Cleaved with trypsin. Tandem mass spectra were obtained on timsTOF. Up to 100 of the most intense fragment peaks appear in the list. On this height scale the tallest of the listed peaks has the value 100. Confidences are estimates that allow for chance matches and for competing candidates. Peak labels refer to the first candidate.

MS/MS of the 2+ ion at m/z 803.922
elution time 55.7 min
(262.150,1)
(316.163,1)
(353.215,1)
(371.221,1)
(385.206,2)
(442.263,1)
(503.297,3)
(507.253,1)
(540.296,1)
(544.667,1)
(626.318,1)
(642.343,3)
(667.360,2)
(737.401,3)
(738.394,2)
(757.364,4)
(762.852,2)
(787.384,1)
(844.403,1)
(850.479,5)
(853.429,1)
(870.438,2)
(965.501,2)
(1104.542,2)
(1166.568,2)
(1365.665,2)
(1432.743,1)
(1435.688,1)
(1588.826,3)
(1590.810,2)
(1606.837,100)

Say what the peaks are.
262.150,y2 +SR
503.297,y4 +QL
737.401,y6 +AY
850.479,y7 +I
965.501,y8 +D
1365.665,y12
442.263,b4
642.343,b6 +AE
757.364,b7 +D
1104.542,b10 +IAY
1432.743,b13 +QLS
353.215,b3-H2O
853.429,b8-NH3
1606.837,p

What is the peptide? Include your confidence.
KLEAAEDIAYQLSR
Confidence: 0.99

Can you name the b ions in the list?
b4, b6, b7, b10 and b13.

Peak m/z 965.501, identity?
The peak at m/z 965.501 belongs to y8, i.e. the last 8 residues (DIAYQLSR), charge 1+.

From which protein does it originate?
Prohibitin 1 (PHB1, Q3T165), residues 240 to 253.